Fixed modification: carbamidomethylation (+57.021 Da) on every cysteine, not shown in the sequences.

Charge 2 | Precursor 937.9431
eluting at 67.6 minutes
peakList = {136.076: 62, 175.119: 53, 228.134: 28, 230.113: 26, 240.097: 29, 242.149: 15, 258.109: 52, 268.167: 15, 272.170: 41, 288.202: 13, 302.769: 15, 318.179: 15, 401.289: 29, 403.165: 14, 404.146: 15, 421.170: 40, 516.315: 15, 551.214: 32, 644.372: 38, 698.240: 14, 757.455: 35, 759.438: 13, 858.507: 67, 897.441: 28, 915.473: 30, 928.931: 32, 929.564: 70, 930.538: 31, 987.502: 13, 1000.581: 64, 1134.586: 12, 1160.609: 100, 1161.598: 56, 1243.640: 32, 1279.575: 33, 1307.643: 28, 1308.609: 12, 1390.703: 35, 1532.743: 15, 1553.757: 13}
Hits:
- QEYFM(ox)CAATLQDIIR (prob. 99%)
Modified residues: oxidation on M5 | Formula: C81H127N21O26S2 | Theoretical neutral mass: 1873.8703 Da | Error: +0.7 ppm | Share of listed intensity explained: 63% | From protein: Glycogen phosphorylase (Glyp, Q9XTL9) | Protein positions: 296-310 | Order taken from the database: Q1-E2
Marked peaks: 136.076 is imm Y; 175.119 is y1; 230.113 is a2; 240.097 is b2-H2O; 242.149 is internal LQ; 258.109 is b2; 288.202 is y2; 401.289 is y3; 403.165 is b3-H2O; 404.146 is b3-NH3; 421.170 is b3; 516.315 is y4; 551.214 is b4-NH3; 644.372 is y5; 698.240 is b5-NH3; 757.455 is y6; 858.507 is y7; 928.931 is parent-H2O++; 1000.581 is y9; 1160.609 is y10; 1243.640 is y11-CH4SO; 1307.643 is y11

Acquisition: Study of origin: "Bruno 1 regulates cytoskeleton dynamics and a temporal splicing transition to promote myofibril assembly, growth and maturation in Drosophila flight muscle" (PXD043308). Sampled organism(s): Drosophila melanogaster. Sample details: material: flight muscle. Digestion enzyme: trypsin. Tandem mass spectra were obtained on Q Exactive HF by means of HCD fragmentation.